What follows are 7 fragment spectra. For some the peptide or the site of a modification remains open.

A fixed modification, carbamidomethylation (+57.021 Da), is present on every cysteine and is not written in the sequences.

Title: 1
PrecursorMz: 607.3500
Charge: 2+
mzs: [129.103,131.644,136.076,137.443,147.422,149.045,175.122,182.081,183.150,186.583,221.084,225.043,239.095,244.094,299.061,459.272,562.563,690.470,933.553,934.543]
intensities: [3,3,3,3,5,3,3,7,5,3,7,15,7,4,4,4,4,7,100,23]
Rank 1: no peptide assigned

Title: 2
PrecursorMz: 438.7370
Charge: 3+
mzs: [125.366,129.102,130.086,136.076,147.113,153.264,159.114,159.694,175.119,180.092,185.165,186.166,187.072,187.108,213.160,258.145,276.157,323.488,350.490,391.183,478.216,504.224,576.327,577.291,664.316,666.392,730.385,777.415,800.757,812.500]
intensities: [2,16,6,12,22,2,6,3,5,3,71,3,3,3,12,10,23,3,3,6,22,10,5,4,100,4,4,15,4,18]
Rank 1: no reliable match

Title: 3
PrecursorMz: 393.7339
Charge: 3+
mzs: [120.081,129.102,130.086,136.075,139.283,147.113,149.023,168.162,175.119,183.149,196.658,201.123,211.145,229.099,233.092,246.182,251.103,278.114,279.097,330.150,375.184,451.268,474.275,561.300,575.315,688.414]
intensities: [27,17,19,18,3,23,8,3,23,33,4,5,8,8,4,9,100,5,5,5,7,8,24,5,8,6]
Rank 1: none found

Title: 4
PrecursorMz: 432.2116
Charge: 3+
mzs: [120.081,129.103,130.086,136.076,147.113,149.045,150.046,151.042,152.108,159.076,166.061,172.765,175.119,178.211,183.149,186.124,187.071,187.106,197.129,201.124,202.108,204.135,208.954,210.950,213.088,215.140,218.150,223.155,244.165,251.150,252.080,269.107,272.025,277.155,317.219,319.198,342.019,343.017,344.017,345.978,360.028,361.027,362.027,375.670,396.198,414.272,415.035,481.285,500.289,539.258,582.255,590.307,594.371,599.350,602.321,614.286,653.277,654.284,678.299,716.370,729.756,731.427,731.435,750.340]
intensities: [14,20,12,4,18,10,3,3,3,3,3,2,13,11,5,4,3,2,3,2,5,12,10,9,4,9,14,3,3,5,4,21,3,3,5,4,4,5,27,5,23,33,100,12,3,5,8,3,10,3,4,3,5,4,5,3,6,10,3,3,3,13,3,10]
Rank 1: unassigned

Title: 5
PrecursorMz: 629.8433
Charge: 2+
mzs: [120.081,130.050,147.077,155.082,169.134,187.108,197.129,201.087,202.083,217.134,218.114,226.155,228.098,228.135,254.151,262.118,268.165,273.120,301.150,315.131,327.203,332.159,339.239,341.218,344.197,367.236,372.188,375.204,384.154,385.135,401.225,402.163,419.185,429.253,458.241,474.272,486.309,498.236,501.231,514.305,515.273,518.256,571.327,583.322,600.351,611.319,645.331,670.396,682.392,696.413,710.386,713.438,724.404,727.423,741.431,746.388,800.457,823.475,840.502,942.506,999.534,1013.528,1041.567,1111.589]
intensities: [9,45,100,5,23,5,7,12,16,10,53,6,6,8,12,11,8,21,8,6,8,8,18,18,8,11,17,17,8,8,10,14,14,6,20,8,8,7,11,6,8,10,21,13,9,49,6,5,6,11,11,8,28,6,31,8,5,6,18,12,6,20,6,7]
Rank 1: IGPVFNIVSNAQ 98%
Mods: none | Mass error: +0.2 ppm | Matched intensity: 77% | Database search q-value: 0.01
Identified fragments:
| m/z | ion |
|---|---|
| 120.081 | immonium F |
| 130.050 | y1-17 |
| 147.077 | y1 |
| 155.082 | int. GP |
| 169.134 | int. PV-28 |
| 187.108 | int. VS |
| 197.129 | int. PV |
| 201.087 | y2-17 |
| 202.083 | int. SN |
| 218.114 | y2 |
| 228.135 | int. NI |
| 254.151 | int. GPV |
| 262.118 | int. FN |
| 268.165 | b3 |
| 273.120 | int. SNA |
| 301.150 | int. VSN |
| 315.131 | y3-17 |
| 327.203 | int. NIV |
| 332.159 | y3 |
| 339.239 | a4 |
| 344.197 | int. PVF |
| 367.236 | b4 |
| 372.188 | int. VSNA |
| 375.204 | int. FNI |
| 402.163 | y4-17 |
| 419.185 | y4 |
| 458.241 | int. PVFN |
| 474.272 | int. VFNI |
| 486.309 | a5 |
| 501.231 | y5-17 |
| 514.305 | b5 |
| 518.256 | y5 |
| 571.327 | int. PVFNI |
| 611.319 | b6-17 |
| 670.396 | int. PVFNIV |
| 713.438 | a7 |
| 724.404 | b7-17 |
| 741.431 | b7 |
| 823.475 | b8-17 |
| 840.502 | b8 |
| 1041.567 | b10 |

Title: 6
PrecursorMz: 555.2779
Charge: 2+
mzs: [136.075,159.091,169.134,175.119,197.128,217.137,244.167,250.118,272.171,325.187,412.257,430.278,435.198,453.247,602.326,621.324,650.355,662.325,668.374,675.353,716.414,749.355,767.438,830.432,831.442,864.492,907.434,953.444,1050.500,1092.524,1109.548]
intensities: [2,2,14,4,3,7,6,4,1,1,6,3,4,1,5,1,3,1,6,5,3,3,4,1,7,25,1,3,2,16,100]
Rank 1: RYDLNSWR 85%
Mods: none | Mass error: -0.1 ppm | Matched intensity: 50% | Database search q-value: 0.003
Identified fragments:
| m/z | ion |
|---|---|
| 136.075 | immonium Y |
| 159.091 | immonium W |
| 175.119 | y1 |
| 435.198 | b3 |
| 662.325 | b5 |
| 675.353 | y5 |
| 749.355 | b6 |
| 953.444 | y7 |
| 1109.548 | precursor |

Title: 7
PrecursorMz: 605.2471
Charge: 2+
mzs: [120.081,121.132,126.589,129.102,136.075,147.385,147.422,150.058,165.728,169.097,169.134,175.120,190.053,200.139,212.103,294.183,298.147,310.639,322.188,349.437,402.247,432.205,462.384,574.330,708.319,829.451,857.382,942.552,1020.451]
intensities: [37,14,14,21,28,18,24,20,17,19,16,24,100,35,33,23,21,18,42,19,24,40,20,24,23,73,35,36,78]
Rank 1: [+42.0106]-M[+15.9949]YSFEGDFR 50%
Identified fragments:
| m/z | ion |
|---|---|
| 120.081 | immonium F |
| 136.075 | immonium Y |
| 175.120 | y1 |
| 190.053 | b1 |
| 322.188 | y2 |
| 857.382 | y7 |
| 1020.451 | y8 |

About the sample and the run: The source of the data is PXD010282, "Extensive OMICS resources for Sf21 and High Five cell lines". Species listed for the study: Spodoptera frugiperda and Trichoplusia ni. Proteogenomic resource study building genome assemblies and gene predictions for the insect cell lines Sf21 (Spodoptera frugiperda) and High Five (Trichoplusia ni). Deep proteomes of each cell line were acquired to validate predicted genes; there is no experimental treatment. The digestion used trypsin. Where isotope peaks gave a fragment's charge, it was converted to its singly charged m/z.